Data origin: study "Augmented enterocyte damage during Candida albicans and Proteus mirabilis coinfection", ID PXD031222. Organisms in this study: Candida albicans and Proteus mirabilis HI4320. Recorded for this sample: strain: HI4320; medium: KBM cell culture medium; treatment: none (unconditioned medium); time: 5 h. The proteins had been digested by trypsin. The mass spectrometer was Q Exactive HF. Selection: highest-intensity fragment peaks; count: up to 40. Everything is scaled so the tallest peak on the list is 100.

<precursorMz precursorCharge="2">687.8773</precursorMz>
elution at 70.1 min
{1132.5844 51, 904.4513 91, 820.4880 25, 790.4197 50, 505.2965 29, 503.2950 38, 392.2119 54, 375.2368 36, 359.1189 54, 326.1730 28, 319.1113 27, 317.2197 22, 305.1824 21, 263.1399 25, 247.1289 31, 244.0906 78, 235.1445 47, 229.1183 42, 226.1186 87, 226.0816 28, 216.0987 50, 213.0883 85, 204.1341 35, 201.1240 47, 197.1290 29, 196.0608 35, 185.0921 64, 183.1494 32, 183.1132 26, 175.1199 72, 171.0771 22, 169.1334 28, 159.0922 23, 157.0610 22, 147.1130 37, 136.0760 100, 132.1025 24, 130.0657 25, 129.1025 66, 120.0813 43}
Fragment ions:
- y1, 147.1130
- y2, 204.1341
- y3, 305.1824
- y4, 392.2119
- y5, 505.2965
- y8, 820.4880
- b2, 213.0883
- b3, 326.1730
- y1-H2O, 129.1025
- a2, 185.0921
Suggested sequence: DPITQTTLISTGK
Probability: 0.99
Lower-ranked matches: nothing close
Formula: C59H103N15O22 | Theoretical neutral mass: 1373.7402 Da | Backbone bonds with an ion: 8 of 12 | Species: Proteus mirabilis | Measured neutral mass: 1373.740 Da | Order not fixed by the main ion series: D1-P2, T4-Q5, T6-L8